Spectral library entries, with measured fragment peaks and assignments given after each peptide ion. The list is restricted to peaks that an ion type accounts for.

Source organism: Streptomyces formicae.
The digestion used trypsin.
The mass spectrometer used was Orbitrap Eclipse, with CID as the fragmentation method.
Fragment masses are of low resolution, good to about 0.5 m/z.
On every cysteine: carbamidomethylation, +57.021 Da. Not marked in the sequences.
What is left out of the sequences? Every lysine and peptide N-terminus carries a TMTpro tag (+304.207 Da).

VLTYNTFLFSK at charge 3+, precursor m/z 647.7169
[399.76,3.3] = y4²⁺
[451.30,74.3] = y1
[452.30,7.3] = y1 isotope
[473.32,3.4] = y5²⁺
[489.80,7.1] = b6-H2O²⁺
[498.76,14.6] = b6²⁺
[538.38,88.8] = y2
[539.43,12.7] = y2 isotope
[563.30,55.4] = b7-H2O²⁺
[572.35,49.8] = b7²⁺
[619.87,10.5] = b8-H2O²⁺
[628.91,100.0] = b8²⁺
[667.42,6.6] = y3-H2O
[685.43,61.5] = y3
[686.42,13.8] = y3 isotope
[702.42,90.9] = b9²⁺
[745.89,60.9] = b10²⁺
[798.50,19.5] = y4
[799.51,6.1] = y4 isotope
[895.55,3.7] = b5
[996.54,7.9] = b6
[1143.65,8.7] = b7
[1144.65,5.0] = b7 isotope
[1256.80,3.0] = b8
Certainty: secure, 99%

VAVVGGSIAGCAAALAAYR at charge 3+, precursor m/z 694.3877
[321.19,11.9] = y2-NH3
[338.13,37.2] = y2
[409.23,62.4] = y3
[480.25,78.8] = y4
[529.85,70.4] = b9²⁺
[558.42,26.4] = b10²⁺
[574.34,16.2] = b3
[593.22,43.3] = y5
[594.28,13.6] = y5 isotope
[676.41,57.3] = y14²⁺
[709.32,27.2] = b13²⁺
[735.42,15.8] = y7
[744.93,83.8] = b14²⁺
[801.48,88.3] = b15²⁺
[806.47,14.3] = y8
[836.99,100.0] = b16²⁺
[856.55,27.5] = b7-H2O
[872.49,66.3] = b17²⁺
[874.54,16.3] = b7
[954.47,18.0] = b18²⁺
[966.43,20.4] = y9
[987.58,14.4] = b8
[1023.50,71.1] = y10
[1024.48,23.4] = y10 isotope
[1094.55,37.2] = y11
[1095.54,11.2] = y11 isotope
Certainty: secure, 99%

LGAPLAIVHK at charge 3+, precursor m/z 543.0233
[294.69,58.6] = y2²⁺
[322.31,14.9] = b4²⁺
[344.20,24.0] = y3²⁺
[378.79,30.0] = b5²⁺
[400.79,10.4] = y4²⁺
[414.27,63.8] = b6²⁺
[418.40,3.5] = b1
[436.36,4.5] = y5²⁺
[451.34,58.0] = y1
[452.34,7.6] = y1 isotope
[470.79,27.8] = b7²⁺
[520.38,8.1] = b8²⁺
[537.12,19.8] = prec-H2O³⁺
[546.35,7.8] = b3
[570.43,4.2] = y2-H2O
[588.40,100.0] = y2
[588.94,30.9] = b9²⁺
[687.53,25.7] = y3
[688.53,4.9] = y3 isotope
[756.50,9.3] = b5
[757.45,3.8] = b5 isotope
[827.59,47.0] = b6
[828.54,15.3] = b6 isotope
[940.69,26.0] = b7
[941.67,8.7] = b7 isotope
[1039.71,30.0] = b8
[1040.73,12.0] = b8 isotope
Certainty: secure, 99%

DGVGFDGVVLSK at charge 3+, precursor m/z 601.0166
[375.80,6.5] = y4²⁺
[451.36,93.6] = y1
[452.29,10.4] = y1 isotope
[526.39,60.9] = b8²⁺
[538.35,74.3] = y2
[539.38,13.6] = y2 isotope
[575.83,100.0] = b9²⁺
[632.37,76.0] = b10²⁺
[651.44,36.3] = y3
[652.40,8.1] = y3 isotope
[675.83,87.3] = b11²⁺
[732.47,5.1] = y4-H2O
[750.50,13.9] = y4
[952.46,6.6] = b7
[1051.51,13.3] = b8
[1052.50,5.2] = b8 isotope
[1150.56,4.8] = b9
Certainty: secure, 99%

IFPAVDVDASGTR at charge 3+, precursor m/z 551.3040
[315.15,4.5] = y3-H2O
[333.15,38.2] = y3
[353.14,3.5] = y7²⁺
[367.18,15.2] = b4²⁺
[416.76,53.6] = b5²⁺
[420.16,31.8] = y4
[460.14,14.7] = y9²⁺
[474.28,43.4] = b6²⁺
[491.23,23.2] = y5
[523.82,100.0] = b7²⁺
[544.27,4.8] = y11²⁺
[565.34,24.0] = b2
[581.19,18.6] = b8²⁺
[588.22,9.6] = y6-H2O
[606.29,78.2] = y6
[607.20,15.5] = y6 isotope
[616.86,39.9] = b9²⁺
[660.37,62.9] = b10²⁺
[688.85,4.0] = b11²⁺
[705.33,14.5] = y7
[706.37,2.8] = y7 isotope
[733.42,39.0] = b4
[739.38,5.4] = b12²⁺
[820.40,43.3] = y8
[821.20,8.3] = y8 isotope
[832.45,11.3] = b5
[919.50,4.0] = y9
[920.51,2.9] = y9 isotope
[947.50,26.1] = b6
[948.53,6.3] = b6 isotope
Certainty: secure, 99%